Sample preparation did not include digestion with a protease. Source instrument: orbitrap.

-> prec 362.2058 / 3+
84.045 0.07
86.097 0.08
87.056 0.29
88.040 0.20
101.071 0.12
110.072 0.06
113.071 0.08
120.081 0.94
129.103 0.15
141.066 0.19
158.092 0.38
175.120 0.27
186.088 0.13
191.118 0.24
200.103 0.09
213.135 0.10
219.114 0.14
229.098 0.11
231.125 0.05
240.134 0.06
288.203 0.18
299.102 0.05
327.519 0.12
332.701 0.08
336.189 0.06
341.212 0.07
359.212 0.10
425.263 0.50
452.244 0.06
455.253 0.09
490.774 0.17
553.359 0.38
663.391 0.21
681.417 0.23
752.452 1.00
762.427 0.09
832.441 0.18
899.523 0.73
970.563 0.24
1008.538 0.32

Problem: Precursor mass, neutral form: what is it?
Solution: It comes to 1083.596 Da, via (m/z − 1.00728) × 3.

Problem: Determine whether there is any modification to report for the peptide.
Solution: Modifications to report: none.

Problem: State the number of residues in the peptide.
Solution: The peptide is 9 residues long.

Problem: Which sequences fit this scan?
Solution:
1. NAFAQKHLR, very high, 99%

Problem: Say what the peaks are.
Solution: 84.045: Imm-Q-17, 86.097: Imm-L/I, 87.056: a1, 101.071: Imm-Q, 110.072: Imm-H, 120.081: Imm-F, 158.092: a2, 175.120: y1, 186.088: b2, 191.118: int. AF-28, 200.103: int. AQ, 213.135: y3^2+, 219.114: int. AF, 288.203: y2, 332.701: y5-17^2+, 341.212: y5^2+, 425.263: y3, 553.359: y4, 681.417: y5, 752.452: y6, 899.523: y7, 970.563: y8

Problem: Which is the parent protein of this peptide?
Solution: Engulfment and cell motility protein 2 (ELMO2, Q96JJ3), residues 256 to 264.

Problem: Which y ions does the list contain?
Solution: y1, y2, y3, y4, y5, y6, y7 and y8.